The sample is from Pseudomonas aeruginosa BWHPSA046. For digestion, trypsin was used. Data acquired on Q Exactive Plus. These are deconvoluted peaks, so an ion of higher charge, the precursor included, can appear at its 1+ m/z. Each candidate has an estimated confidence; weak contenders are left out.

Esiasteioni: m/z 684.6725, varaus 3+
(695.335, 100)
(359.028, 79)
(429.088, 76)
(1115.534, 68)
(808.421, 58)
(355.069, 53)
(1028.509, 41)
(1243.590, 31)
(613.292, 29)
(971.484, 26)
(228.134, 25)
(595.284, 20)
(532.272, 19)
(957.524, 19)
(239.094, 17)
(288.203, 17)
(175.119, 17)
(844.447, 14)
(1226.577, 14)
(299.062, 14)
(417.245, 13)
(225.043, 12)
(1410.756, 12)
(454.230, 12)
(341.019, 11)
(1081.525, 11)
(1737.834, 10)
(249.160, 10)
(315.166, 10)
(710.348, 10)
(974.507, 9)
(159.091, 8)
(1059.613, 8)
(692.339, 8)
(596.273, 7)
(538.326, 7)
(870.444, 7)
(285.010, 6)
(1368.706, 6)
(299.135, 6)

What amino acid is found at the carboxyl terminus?
Arginine, i.e. R.

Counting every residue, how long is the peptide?
19 amino acid residues.

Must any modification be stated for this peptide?
Nope.

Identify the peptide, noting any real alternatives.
{"INSPGGSPVQSGYIYDEIR": "near certain, 99%"}

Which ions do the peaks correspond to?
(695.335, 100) y(5)+
(359.028, 79) ?
(429.088, 76) ?
(1115.534, 68) y(9)+
(808.421, 58) y(6)+
(355.069, 53) ?
(1028.509, 41) y(8)+
(1243.590, 31) y(10)+
(613.292, 29) b(7)+
(971.484, 26) y(7)+
(228.134, 25) b(2)+
(595.284, 20) b(7)-H2O+
(532.272, 19) y(4)+
(957.524, 19) ?
(239.094, 17) ?
(288.203, 17) y(2)+
(175.119, 17) y(1)+
(844.447, 14) ?
(1226.577, 14) b(13)-H2O+
(299.062, 14) ?
(417.245, 13) y(3)+
(225.043, 12) ?
(1410.756, 12) ?
(454.230, 12) ?
(341.019, 11) ?
(1081.525, 11) b(12)+
(1737.834, 10) y(16)+
(249.160, 10) ?
(315.166, 10) b(3)+
(710.348, 10) b(8)+
(974.507, 9) ?
(159.091, 8) ?
(1059.613, 8) ?
(692.339, 8) b(8)-H2O+
(596.273, 7) b(7)-NH3+
(538.326, 7) ?
(870.444, 7) ?
(285.010, 6) ?
(1368.706, 6) ?
(299.135, 6) int(NSP)

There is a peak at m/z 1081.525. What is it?
m/z 1081.525 is b(12)+: the first 12 residues (INSPGGSPVQSG), charge 1+.

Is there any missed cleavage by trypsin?
No.

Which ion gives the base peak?
m/z 695.335 is assigned as y(5)+, that is, the last 5 residues (YDEIR), charge 1+.

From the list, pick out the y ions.
y1, y2, y3, y4, y5, y6, y7, y8, y9, y10 and y16.